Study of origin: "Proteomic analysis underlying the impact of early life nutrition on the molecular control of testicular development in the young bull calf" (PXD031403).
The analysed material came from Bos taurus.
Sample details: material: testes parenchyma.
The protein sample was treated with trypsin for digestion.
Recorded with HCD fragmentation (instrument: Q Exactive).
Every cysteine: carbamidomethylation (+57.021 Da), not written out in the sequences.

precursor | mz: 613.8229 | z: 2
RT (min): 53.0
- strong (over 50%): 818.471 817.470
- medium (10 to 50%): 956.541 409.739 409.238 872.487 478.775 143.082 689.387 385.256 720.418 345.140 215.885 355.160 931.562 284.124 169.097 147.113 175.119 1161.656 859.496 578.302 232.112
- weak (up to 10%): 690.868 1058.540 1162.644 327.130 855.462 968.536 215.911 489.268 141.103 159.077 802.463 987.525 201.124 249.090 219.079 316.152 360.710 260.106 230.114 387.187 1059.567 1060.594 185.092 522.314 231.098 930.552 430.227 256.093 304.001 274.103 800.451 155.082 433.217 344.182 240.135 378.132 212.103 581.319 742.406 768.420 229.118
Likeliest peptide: APADPSSLEALR 90%
Modifications: none
Formula: C52H87N15O19
Explained intensity: 14%
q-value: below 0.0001
Protein: Phosphatidylinositol glycan anchor biosynthesis class G (PIGG, A0AAF6DLK5)
Protein's organism: Bos taurus
Observed mass: 1225.631 Da
Residues whose order the peaks leave open: P5-L11
Annotation: y1 +R at 175.12, y8 at 872.49, y9 +D at 987.53, y10 +A at 1058.54, y11^2+ +P at 578.30, b2 +AP at 169.10, b3 +A at 240.14, b4 +D at 355.16, y8-NH3 at 855.46, a2 at 141.10
Likely also present: AASDIAM[Oxidation]TELPPTHPIR [z=3] - b2 at 143.08, b3 at 230.11, b4 at 345.14, y3 at 385.26, y4 at 522.31, y6 at 720.42, y7 at 817.47, y8 at 930.55